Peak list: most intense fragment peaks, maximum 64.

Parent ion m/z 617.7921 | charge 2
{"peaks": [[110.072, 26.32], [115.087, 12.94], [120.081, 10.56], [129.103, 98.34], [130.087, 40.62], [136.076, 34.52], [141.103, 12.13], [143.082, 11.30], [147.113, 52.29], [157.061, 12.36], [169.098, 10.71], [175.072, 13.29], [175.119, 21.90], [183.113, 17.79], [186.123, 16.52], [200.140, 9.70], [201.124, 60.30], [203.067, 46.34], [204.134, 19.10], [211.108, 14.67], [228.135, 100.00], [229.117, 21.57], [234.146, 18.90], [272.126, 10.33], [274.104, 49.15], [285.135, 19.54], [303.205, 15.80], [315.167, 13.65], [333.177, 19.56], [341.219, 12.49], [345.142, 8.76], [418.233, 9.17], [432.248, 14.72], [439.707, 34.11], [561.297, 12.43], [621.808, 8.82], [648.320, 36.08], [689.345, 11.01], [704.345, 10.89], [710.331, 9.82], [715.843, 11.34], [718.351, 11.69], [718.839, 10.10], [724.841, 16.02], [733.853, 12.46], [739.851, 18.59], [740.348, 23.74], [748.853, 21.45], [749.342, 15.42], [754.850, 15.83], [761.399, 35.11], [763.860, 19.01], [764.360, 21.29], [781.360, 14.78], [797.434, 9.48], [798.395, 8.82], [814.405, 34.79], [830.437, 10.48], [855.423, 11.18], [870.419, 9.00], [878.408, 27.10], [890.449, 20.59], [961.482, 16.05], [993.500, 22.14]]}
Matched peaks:
147.113 → y(1)
204.134 → y(2)
333.177 → y(3)
432.248 → y(4)
561.297 → y(5)
648.320 → y(6)
761.399 → y(7)
890.449 → y(8)
961.482 → y(9)
203.067 → b(2)
274.104 → b(3)
345.142 → b(4)
129.103 → y(1)-H2O
130.087 → y(1)-NH3
186.123 → y(2)-H2O
315.167 → y(3)-H2O
175.072 → a(2)
272.126 → internal AAE
Putative IDs:
1. SDAAEISEVEGK, confident
Mods: none
Calculated mass: 1233.5725 Da
Bond coverage: 10 of 11
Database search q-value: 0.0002
Order not fixed by the main ion series: S1-D2

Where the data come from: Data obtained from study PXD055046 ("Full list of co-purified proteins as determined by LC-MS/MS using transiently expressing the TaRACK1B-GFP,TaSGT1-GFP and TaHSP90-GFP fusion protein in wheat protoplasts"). The biological material was derived from Triticum aestivum. Conditions of this sample: material: protoplasts; genotype: transient expression of TaSGT1-GFP; treatment: bait TaSGT1-GFP; time: 16 h after transfection; extract: immunoprecipitation eluate. Protease used: trypsin. Ions fragmented via HCD.